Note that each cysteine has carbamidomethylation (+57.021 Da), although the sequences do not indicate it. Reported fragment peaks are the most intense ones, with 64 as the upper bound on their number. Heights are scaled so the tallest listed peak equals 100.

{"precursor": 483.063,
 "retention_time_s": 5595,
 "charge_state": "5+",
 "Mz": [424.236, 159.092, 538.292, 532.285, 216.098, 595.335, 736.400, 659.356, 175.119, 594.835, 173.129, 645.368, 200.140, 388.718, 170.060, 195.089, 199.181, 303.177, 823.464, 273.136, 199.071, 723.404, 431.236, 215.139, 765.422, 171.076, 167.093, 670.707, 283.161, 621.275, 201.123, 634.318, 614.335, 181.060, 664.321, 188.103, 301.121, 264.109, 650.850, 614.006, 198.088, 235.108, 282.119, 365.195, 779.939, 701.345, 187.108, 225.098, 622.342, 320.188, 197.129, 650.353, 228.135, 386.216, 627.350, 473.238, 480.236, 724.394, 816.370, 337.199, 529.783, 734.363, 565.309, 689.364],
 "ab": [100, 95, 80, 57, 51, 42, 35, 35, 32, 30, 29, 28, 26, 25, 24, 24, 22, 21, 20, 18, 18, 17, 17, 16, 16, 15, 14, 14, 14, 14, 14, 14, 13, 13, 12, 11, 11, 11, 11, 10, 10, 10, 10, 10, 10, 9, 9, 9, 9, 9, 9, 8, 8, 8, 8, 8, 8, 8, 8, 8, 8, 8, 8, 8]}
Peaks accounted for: {"159.092": "imm W", "167.093": "GH-CO internal", "173.129": "SL-CO internal", "175.119": "y1", "188.103": "a2", "195.089": "GH internal", "198.088": "b2-H2O", "199.071": "b2-NH3", "201.123": "SL internal", "216.098": "b2", "225.098": "HS internal", "228.135": "GIG internal", "264.109": "GHS-H2O internal", "282.119": "GHS internal", "283.161": "y8+++", "320.188": "y6++", "365.195": "GIGH internal", "386.216": "y4", "388.718": "y7++", "424.236": "y8++", "473.238": "y9-NH3++", "480.236": "DAHR internal", "529.783": "y10-NH3++", "538.292": "y10++", "594.835": "y11++", "595.335": "y11++ 13C", "614.006": "y17+++", "614.335": "y17+++ 13C", "622.342": "y6-NH3", "650.353": "y12-H2O++", "650.850": "y12-H2O++ 13C", "659.356": "y12++", "670.707": "y19+++", "723.404": "y13++", "779.939": "y14++", "823.464": "y15++"}
Best candidate: TNWGIGHSLKEILDAHRPPGGR
Estimated probability: 99%
Modified residues: none
Elemental formula: C106H167N35O30
Calculated mass: 2410.2618 Da
Share of listed intensity explained: 65%

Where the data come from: Digest: trypsin. Measurements were performed with Q Exactive as the instrument.